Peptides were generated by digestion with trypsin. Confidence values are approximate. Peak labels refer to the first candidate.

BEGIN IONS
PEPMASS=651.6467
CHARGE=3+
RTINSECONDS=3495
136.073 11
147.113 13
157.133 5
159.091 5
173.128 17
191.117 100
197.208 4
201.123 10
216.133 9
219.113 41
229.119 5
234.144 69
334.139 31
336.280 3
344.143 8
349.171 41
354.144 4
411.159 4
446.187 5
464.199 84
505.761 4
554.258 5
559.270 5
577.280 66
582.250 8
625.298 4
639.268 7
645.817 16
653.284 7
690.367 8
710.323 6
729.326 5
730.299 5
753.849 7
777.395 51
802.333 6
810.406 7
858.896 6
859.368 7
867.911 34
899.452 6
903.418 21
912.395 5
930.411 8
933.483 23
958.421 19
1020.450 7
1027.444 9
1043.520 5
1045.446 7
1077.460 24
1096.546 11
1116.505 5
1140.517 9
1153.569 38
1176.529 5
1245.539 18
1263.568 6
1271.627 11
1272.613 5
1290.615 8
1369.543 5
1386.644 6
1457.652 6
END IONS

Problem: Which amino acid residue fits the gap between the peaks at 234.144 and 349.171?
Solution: Gap: 115.027 | Match: aspartate (D) | Residue mass: 115.027

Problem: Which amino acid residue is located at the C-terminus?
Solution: K, lysine.

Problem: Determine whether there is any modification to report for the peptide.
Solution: Yes, it bears deamidation on N15.

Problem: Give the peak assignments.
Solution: y1 147.113; y2 234.144; y3 349.171; y4 464.199; y5 577.280; y6 690.367; y7 777.395; y9 933.483; y10 1096.546; y11 1153.569; y12 1290.615; y12²⁺ 645.817; y14²⁺ 753.849; y15²⁺ 810.406; y16²⁺ 867.911; y17²⁺ 903.418; b2 219.113; b3 334.139; b9 1020.450; b10 1077.460; b11 1176.529; b12 1263.568; y2-H2O 216.133; y4-H2O 446.187; y5-H2O 559.270; y12-H2O 1272.613; y16-H2O²⁺ 858.896; b12-H2O 1245.539; a2 191.117; int(LS-CO) 173.128; int(LS) 201.123; int(DL) 229.119; int(LN[Deamidated]D) 344.143; int(SEHG) 411.159; immonium Y 136.073

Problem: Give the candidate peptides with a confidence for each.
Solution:
1. FADLSEHGYGVSILN[Deamidated]DSK, 99%

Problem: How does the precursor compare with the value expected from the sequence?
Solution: That is an error of +1.0 ppm, since the calculated m/z is 651.6461.

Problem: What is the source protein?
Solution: Alpha-mannosidase (SMACR_00353, A0A8S8ZHH8), residues 889 to 906.

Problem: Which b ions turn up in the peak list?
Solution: b2, b3, b9, b10, b11 and b12.

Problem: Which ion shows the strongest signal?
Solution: m/z 191.117 corresponds to a2, i.e. the first 2 residues (FA), charge 1+, minus CO.